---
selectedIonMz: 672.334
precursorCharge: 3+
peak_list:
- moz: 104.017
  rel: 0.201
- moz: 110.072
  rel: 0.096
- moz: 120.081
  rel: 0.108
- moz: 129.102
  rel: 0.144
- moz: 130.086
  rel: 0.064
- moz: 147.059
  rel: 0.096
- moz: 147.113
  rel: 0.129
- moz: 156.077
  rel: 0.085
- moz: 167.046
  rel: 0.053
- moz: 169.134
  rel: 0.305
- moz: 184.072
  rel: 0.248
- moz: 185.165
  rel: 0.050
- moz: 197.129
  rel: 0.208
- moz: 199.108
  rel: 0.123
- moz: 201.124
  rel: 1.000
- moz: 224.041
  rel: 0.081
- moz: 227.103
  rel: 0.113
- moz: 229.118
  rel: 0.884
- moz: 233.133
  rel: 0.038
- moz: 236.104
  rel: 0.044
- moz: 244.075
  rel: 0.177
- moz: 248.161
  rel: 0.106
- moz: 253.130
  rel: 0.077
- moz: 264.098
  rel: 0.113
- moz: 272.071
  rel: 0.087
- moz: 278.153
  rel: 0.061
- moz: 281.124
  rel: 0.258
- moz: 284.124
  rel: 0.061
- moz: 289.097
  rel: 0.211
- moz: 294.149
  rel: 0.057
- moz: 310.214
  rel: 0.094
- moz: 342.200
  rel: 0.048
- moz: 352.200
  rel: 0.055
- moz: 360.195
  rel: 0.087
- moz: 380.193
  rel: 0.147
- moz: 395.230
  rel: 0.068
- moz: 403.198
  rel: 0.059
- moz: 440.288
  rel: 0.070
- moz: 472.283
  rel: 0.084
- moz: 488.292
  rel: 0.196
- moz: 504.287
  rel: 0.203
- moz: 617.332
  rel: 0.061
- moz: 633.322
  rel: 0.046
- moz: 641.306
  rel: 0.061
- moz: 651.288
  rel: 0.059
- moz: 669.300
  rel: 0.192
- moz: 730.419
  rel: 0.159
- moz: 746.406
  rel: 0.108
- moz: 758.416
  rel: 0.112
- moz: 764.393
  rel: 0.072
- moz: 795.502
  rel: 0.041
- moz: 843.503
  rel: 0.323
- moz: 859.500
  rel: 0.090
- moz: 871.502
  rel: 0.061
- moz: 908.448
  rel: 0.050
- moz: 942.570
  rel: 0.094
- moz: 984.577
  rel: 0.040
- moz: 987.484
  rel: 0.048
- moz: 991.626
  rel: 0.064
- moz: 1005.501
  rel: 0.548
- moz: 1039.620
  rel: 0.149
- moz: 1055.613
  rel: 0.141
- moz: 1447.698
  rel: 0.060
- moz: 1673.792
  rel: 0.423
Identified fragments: imm(H) = 110.072; imm(F) = 120.081; y1-H2O = 129.102; y1-NH3 = 130.086; y1 = 147.113; a2 = 201.124; b2 = 229.118; y2 = 248.161; int. PEG = 284.124; b3 = 342.200; y3 = 395.230; int. PEGFTH = 669.300; y7 = 764.393; y9 = 908.448; y10-H2O = 987.484; y10 = 1005.501; y14 = 1447.698; y16 = 1673.792
ID: DLLPEGFTHPGSPNGTFTK (99%)
Mods: none
Monoisotopic mass: 2013.9796 Da
Explained intensity: 44%
Cleavages seen: 9 of 18
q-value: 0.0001
Source protein: Isoleucine--tRNA ligase (ileS, Q45477)
Location: 501-519
Protein's organism: Bacillus subtilis
Measured neutral mass: 2013.980 Da
Order taken from the database: D1-L2, P4-E5, G6-H9, G11-S12, P13-T16

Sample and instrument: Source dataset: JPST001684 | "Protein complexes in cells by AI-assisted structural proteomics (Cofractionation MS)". The material is from Bacillus subtilis subsp. subtilis str. 168. Sample details: strain: 168. Protease used: trypsin. Analysis was carried out on Q Exactive.